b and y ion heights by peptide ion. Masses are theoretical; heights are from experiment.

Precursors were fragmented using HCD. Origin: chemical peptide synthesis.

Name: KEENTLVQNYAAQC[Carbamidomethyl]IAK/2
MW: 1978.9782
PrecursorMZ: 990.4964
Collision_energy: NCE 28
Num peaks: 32
147.11 60 y1+
218.15 240 y2+
258.14 50 b2+
331.23 130 y3+
387.19 130 b3+
491.26 430 y4+
501.23 60 b4+
602.28 150 b5+
619.32 270 y5+
690.36 380 y6+
715.36 480 b6+
745.37 110 b13++
761.40 470 y7+
797.41 120 y14++
814.43 849 b7+
825.38 180 b14++
881.93 40 b15++
917.44 60 b16++
924.46 460 y8+
926.45 150 y16++
942.49 320 b8+
1038.50 559 y9+
1056.53 190 b9+
1166.56 999 y10+
1219.60 150 b10+
1265.63 739 y11+
1290.63 190 b11+
1361.67 200 b12+
1378.71 340 y12+
1479.76 150 y13+
1489.73 50 b13+
1593.81 50 y14+

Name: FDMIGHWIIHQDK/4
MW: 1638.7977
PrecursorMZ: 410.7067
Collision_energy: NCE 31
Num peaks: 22
147.11 210 y1+
262.14 250 y2+
263.10 310 b2+
264.13 110 y4++
320.67 80 y5++
359.53 110 y8+++
377.22 20 y6++
378.53 120 y9+++
390.20 300 y3+
416.23 120 y10+++
459.91 50 y11+++
470.26 120 y7++
498.25 20 y12+++
527.26 849 y4+
538.79 609 y8++
567.30 999 y9++
623.84 739 y10++
640.34 599 y5+
689.36 20 y11++
753.43 549 y6+
939.50 829 y7+
1133.59 20 y9+

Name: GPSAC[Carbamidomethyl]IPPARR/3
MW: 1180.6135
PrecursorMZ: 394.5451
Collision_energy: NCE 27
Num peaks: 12
155.08 140 b2+
175.12 60 y1+
242.11 40 b3+
250.16 20 y4++
298.68 250 y5++
355.23 70 y6++
435.24 230 y7++
470.76 290 y8++
499.31 40 y4+
514.28 999 y9++
562.80 20 y10++
596.36 150 y5+

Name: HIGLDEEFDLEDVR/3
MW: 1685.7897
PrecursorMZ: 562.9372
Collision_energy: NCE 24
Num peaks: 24
175.12 50 y1+
251.15 40 b2+
274.19 250 y2+
316.17 90 y5++
333.17 30 b6++
373.69 30 y6++
389.21 220 y3+
397.69 60 b7++
421.26 100 b4+
447.22 130 y7++
471.22 40 b8++
518.26 599 y4+
528.74 30 b9++
536.28 210 b5+
585.28 20 b10++
631.34 460 y5+
665.33 400 b6+
746.37 659 y6+
794.37 999 b7+
893.44 310 y7+
941.44 110 b8+
1022.48 30 y8+
1056.46 330 b9+
1169.55 30 b10+

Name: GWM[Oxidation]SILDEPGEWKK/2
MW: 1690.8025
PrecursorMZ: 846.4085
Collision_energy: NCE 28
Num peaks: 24
147.11 90 y1+
244.11 220 b2+
275.21 110 y2+
391.14 270 b3+
461.29 170 y3+
478.18 220 b4+
590.33 20 y4+
591.26 130 b5+
647.35 20 y5+
651.34 20 y11++
704.34 80 b6+
724.86 420 y12++
744.40 659 y6+
817.90 40 y13++
819.37 70 b7+
873.45 390 y7+
948.41 80 b8+
988.47 529 y8+
1101.56 999 y9+
1214.64 140 y10+
1231.53 40 b11+
1301.67 390 y11+
1417.61 20 b12+
1448.71 40 y12+

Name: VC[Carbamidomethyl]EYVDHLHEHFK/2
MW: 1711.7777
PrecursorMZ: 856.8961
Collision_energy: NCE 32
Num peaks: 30
147.11 150 y1+
260.11 949 b2+
294.18 709 y2+
389.15 999 b3+
431.24 689 y3+
474.25 120 y7++
531.76 80 y8++
552.21 440 b4+
560.28 400 y4+
581.29 70 y9++
641.78 80 b10++
651.28 100 b5+
662.83 300 y10++
697.34 719 y5+
710.31 410 b11++
727.35 150 y11++
766.31 100 b6+
783.84 200 b12++
807.36 659 y12++
810.43 410 y6+
903.37 320 b7+
947.48 659 y7+
1016.45 270 b8+
1062.51 789 y8+
1153.51 260 b9+
1161.58 450 y9+
1282.55 400 b10+
1324.64 400 y10+
1419.61 170 b11+
1453.69 480 y11+

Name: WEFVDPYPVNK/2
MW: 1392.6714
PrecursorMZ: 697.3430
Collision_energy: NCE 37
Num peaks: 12
147.11 30 y1+
261.16 390 y2+
316.13 460 b2+
360.22 50 y3+
457.28 999 y4+
463.20 80 b3+
620.34 80 y5+
717.39 350 y6+
832.42 70 y7+
931.49 20 y8+
1078.56 30 y9+
1207.60 10 y10+

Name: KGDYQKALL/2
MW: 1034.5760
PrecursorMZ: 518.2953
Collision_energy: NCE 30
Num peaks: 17
132.10 313 y1+
186.12 91 b2+
245.19 494 y2+
301.15 172 b3+
316.22 20 y3+
360.69 40 b6++
396.21 444 b7++
444.32 141 y4+
452.75 999 b8++
572.38 30 y5+
592.27 182 b5+
720.37 454 b6+
735.44 71 y6+
791.40 414 b7+
850.47 71 y7+
904.49 111 b8+
907.49 192 y8+